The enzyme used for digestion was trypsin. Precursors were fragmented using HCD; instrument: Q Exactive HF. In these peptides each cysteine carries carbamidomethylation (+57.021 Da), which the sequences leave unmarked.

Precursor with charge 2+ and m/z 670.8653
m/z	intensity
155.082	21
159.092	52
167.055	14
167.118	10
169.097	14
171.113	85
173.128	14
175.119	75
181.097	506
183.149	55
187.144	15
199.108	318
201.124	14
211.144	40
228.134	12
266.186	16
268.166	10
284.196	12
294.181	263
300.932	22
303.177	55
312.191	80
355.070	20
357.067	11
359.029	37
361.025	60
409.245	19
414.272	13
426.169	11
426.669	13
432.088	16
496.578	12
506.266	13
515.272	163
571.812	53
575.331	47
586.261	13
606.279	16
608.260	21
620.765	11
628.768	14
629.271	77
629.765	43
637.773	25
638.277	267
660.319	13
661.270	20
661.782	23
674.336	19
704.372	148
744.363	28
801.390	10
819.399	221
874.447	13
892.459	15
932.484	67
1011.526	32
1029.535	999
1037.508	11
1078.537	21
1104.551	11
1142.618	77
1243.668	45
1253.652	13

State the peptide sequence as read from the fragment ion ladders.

A precursor at m/z 670.8653 with charge 2+ means a neutral mass of 1339.716 Da.

y ions read from the C-terminal end; the starting point is water plus a proton (19.018):
y1 175.119: +156.101 = R
y 575.331: +400.212 = a stretch of undetermined residues
y 704.372: +129.041 = E
y 819.399: +115.027 = D
y 932.484: +113.085 = L/I
y 1029.535: +97.051 = P
y 1142.618: +113.083 = L/I
y 1243.668: +101.050 = T
Difference between MH+ and the last y ion: 97.06 = P

Start at 1.007 (a proton) and follow the b series from the N-terminus:
b2 199.108: +198.101 = a gap (could be P + T, in either order)
b3 312.191: +113.083 = L/I
b4 409.245: +97.054 = P

Putting the steps together: PTLPLDE(400.212 Da)R. This is not a full sequence. Each L may be isoleucine.

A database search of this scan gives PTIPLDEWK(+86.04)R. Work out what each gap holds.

WK(+86.04) accounts for the 400.212 gap (calc. 400.211).
Whole peptide: calculated 1339.714 Da, measured 1339.716.

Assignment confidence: fairly high
Ion assignments:
ion	m/z
W immonium	159.09
a2	171.11
y1	175.12
b2-H2O	181.10
internal IP-CO	183.15
b2	199.11
internal IP	211.14
a3	284.20
b3-H2O	294.18
b3	312.19
b4	409.25
y7-H2O 2+	506.27
y7 2+	515.27
y8 2+	571.81
y3	575.33
y4	704.37
y5-H2O	801.39
y5	819.40
y6	932.48
y7-H2O	1011.53
y7	1029.54
y8	1142.62
y9	1243.67